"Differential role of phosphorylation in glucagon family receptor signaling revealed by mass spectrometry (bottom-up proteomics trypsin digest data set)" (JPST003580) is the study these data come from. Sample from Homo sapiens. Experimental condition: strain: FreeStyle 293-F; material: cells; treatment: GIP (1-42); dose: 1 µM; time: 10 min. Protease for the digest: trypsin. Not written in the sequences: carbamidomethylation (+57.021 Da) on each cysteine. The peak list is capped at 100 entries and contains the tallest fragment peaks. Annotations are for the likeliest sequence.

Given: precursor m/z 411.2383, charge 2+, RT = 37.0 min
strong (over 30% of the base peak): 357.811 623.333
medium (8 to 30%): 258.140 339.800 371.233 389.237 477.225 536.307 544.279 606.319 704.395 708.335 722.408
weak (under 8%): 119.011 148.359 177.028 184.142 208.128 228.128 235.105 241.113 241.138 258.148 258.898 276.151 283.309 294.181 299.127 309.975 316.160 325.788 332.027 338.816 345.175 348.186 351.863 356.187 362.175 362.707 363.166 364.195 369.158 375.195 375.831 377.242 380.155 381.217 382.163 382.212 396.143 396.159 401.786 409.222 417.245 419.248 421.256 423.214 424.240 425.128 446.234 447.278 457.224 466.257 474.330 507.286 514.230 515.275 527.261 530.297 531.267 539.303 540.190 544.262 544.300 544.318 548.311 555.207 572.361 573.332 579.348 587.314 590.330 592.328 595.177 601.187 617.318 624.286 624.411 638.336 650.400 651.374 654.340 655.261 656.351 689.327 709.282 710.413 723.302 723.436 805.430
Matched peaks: y5 at 623.333; y6 at 722.408; y3 at 389.237; y4 at 536.307; y6-H2O at 704.395; y3-H2O at 371.233; y5-NH3 at 606.319; y2-H2O at 258.148; y2 at 276.151
Ranked matches: {"VVSFLEK": "98%"}
Modified residues: none
Molecular formula: C39H64N8O11
Monoisotopic mass: 820.4695 Da
Bond coverage: 5 of 6
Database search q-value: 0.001
From protein: FIGNL1-interacting regulator of recombination and mitosis (FIRRM, Q9NSG2)
Position in protein: 742-748
Order not fixed by the main ion series: E6-K7